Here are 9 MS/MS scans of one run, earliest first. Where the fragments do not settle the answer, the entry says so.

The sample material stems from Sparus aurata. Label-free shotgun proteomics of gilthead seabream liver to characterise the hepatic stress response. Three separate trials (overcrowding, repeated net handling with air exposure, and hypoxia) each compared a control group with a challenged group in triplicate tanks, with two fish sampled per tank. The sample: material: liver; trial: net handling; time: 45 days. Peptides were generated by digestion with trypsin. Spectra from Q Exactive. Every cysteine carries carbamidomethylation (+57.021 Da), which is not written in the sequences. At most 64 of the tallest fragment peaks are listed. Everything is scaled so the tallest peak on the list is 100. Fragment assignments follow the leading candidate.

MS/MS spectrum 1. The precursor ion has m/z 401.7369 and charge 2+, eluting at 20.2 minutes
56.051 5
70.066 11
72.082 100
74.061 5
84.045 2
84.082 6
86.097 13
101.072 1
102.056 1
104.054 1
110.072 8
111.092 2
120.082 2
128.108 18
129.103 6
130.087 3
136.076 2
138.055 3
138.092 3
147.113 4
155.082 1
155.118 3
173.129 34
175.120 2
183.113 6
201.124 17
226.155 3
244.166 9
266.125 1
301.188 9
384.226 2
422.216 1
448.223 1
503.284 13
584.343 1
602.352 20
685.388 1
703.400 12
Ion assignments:
m/z 70.066: immonium P
m/z 72.082: immonium V
m/z 74.061: immonium T
m/z 84.082: immonium K-NH3
m/z 129.103: y1-H2O
m/z 130.087: y1-NH3
m/z 147.113: y1
m/z 155.082: GP internal
m/z 173.129: a2
m/z 183.113: b2-H2O
m/z 201.124: b2
m/z 226.155: y2-H2O
m/z 244.166: y2
m/z 301.188: y3
m/z 384.226: y4-H2O
m/z 503.284: y5
m/z 584.343: y6-H2O
m/z 602.352: y6
m/z 685.388: y7-H2O
m/z 703.400: y7
Assignment: VTVTTGPK (prob. 0.95)
Monoisotopic mass: 801.4596 Da | Mass error: -0.5 ppm | Residues the ladder does not order: none

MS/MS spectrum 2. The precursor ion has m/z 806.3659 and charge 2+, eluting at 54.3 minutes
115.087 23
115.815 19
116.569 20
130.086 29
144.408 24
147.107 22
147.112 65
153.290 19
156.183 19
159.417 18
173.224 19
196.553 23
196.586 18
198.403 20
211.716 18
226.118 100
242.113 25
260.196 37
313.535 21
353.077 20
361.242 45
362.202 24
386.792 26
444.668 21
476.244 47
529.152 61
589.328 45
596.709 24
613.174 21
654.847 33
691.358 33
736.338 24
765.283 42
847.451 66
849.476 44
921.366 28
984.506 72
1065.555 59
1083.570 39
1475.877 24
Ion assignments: no assignments
Assignment: none found

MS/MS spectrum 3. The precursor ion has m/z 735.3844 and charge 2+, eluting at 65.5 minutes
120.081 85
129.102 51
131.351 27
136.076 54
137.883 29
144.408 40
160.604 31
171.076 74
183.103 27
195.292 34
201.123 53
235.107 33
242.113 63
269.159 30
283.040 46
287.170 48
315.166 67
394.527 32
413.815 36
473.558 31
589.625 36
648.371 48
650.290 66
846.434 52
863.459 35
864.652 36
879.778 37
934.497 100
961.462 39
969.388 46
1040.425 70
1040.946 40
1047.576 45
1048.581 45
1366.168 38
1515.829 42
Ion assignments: no assignments
Assignment: not identified

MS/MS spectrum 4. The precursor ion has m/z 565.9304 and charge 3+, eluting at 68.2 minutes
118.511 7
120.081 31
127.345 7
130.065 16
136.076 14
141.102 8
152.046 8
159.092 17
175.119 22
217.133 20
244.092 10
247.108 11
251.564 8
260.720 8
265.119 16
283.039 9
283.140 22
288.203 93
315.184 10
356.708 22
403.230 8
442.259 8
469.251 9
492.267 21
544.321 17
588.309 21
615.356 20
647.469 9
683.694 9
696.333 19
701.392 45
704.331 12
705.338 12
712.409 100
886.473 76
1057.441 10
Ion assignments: no assignments
Assignment: no confident match

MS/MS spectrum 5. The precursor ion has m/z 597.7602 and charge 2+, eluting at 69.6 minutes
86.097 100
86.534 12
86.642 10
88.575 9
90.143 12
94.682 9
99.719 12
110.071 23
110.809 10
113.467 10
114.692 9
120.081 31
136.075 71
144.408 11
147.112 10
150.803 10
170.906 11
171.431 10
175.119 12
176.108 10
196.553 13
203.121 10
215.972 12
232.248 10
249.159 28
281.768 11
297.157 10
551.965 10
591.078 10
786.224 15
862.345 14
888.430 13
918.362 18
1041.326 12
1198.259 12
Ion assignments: no assignments
Assignment: none found

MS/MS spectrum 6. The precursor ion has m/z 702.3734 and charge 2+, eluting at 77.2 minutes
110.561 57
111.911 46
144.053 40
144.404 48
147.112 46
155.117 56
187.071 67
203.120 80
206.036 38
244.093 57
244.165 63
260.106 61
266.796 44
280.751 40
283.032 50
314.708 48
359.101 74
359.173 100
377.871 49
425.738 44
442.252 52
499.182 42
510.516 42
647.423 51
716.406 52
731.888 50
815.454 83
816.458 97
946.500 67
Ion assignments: no assignments
Assignment: none found

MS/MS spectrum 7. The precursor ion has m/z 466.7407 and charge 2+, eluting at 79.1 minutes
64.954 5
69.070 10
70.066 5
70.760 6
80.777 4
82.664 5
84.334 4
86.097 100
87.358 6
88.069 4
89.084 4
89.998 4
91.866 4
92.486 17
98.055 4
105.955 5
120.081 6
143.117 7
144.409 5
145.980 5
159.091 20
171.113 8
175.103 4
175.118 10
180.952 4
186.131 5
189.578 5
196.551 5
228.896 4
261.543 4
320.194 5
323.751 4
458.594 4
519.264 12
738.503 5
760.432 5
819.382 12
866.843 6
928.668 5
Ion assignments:
m/z 86.097: immonium L/I
m/z 143.117: a2
m/z 159.091: immonium W
m/z 171.113: b2
m/z 175.118: y1
m/z 519.264: y4
m/z 819.382: y7
Assignment: IGGWGTWR (prob. 0.55)

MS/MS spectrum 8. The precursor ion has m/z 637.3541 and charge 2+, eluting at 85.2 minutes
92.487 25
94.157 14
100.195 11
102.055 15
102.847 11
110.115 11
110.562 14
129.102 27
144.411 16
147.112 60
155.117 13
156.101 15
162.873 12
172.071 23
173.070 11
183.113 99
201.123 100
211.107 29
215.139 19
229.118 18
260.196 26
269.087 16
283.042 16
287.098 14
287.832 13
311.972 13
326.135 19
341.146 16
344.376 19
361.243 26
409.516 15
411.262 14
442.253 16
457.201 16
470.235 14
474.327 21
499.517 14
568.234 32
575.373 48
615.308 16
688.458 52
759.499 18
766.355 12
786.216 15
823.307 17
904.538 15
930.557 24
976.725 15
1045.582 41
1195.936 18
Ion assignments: no assignments
Assignment: unidentified

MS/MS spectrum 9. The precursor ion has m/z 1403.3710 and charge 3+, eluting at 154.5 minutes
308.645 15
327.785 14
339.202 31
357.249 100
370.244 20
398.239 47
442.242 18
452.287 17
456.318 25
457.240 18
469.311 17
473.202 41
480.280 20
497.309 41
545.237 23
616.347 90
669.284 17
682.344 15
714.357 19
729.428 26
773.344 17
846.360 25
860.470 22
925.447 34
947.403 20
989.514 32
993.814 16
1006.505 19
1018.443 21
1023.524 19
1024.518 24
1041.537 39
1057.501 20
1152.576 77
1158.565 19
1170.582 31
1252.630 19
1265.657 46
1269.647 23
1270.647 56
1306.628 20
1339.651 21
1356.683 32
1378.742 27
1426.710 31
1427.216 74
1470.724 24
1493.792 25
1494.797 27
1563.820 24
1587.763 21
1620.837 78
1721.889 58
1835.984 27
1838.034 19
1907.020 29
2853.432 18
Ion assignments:
m/z 357.249: y3
m/z 370.244: a4
m/z 398.239: b4
m/z 456.318: y4
m/z 469.311: a5
m/z 473.202: PPYD internal
m/z 480.280: b5-NH3
m/z 497.309: b5
m/z 616.347: y5
m/z 714.357: b7
m/z 729.428: y6
m/z 860.470: y7
m/z 925.447: b9-NH3
m/z 989.514: y8
m/z 1023.524: b10-H2O
m/z 1024.518: b10-NH3
m/z 1041.537: b10
m/z 1152.576: y9
m/z 1170.582: b11
m/z 1252.630: b12-NH3
m/z 1265.657: y10
m/z 1269.647: b12
m/z 1339.651: b13-NH3
m/z 1356.683: b13
m/z 1378.742: y11
m/z 1426.710: y26^2+
m/z 1427.216: y26^2+ iso1
m/z 1563.820: y13
m/z 1620.837: y14
m/z 1721.889: y15
Assignment: GLNLVGCDLVEVSPPYDTTGNTALTGANLLYEMLCVLPK (prob. 0.98)
Monoisotopic mass: 4207.0891 Da | Mass error: +0.5 ppm | Residues the ladder does not order: G1-L4, G6-C7, D8-V10, P14-L24, A27-N28, L37-K39